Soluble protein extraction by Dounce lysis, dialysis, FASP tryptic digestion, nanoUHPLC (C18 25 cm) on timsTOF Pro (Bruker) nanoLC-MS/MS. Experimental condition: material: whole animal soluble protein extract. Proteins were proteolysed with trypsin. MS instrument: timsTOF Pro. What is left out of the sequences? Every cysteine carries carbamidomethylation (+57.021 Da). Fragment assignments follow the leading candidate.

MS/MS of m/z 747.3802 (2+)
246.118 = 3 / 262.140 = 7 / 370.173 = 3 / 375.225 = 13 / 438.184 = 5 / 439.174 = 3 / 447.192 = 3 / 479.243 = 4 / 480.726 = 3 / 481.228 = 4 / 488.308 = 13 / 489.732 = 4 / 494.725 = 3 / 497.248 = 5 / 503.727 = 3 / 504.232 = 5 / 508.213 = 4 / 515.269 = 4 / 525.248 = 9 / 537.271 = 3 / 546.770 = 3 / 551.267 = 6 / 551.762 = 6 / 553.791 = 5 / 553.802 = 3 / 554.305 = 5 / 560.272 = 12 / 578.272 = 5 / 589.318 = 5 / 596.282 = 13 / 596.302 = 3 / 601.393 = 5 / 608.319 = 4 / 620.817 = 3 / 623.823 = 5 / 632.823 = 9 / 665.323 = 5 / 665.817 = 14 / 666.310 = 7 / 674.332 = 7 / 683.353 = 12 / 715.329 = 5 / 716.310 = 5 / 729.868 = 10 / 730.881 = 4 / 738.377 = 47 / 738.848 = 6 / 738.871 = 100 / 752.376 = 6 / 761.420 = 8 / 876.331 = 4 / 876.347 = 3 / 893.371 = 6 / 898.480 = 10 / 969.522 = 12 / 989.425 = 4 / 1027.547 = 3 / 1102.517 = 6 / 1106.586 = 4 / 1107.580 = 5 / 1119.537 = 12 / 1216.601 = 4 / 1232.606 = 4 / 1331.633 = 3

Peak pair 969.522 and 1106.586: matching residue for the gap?
The spacing comes out at 137.064. That corresponds to histidine (H), residue mass 137.059.

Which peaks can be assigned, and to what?
y2 = 262.140; y3 = 375.225; y4 = 488.308; y5 = 601.393; y6 = 761.420; y7 = 898.480; y8 = 969.522; y9 = 1106.586; y9^2+ = 553.791; y10^2+ = 589.318; y11^2+ = 632.823; y12^2+ = 683.353; b5 = 525.248; b6 = 596.282; b8 = 893.371; b8^2+ = 447.192; b9^2+ = 503.727; b10 = 1119.537; b10^2+ = 560.272; b11 = 1232.606; b12^2+ = 674.332; y11-H2O^2+ = 623.823; b4-H2O = 370.173; b5-NH3 = 508.213; b6-H2O = 578.272; b7-H2O = 715.329; b7-NH3 = 716.310; b8-NH3 = 876.347; b8-H2O^2+ = 438.184; b9-NH3 = 989.425; b9-H2O^2+ = 494.725; b10-NH3 = 1102.517; b10-H2O^2+ = 551.267; b10-NH3^2+ = 551.762; b12-H2O^2+ = 665.323; b12-NH3^2+ = 665.817; a5 = 497.248; p-H2O^2+ = 738.377; p-NH3^2+ = 738.871; y9 M+1 = 1107.580

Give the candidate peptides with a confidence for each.
QTSAHAHCILLDK
Probability: 0.99
Other candidates: n/a

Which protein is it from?
RING-type domain-containing protein (XAT740_LOCUS41950, A0A815VMP8, Adineta ricciae), residues 340 to 352; it is shared, with other genes numbering 8.

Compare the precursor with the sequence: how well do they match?
Error in ppm: +0.1 (calculated m/z 747.3801).

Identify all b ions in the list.
b5, b6, b8, b9, b10, b11 and b12.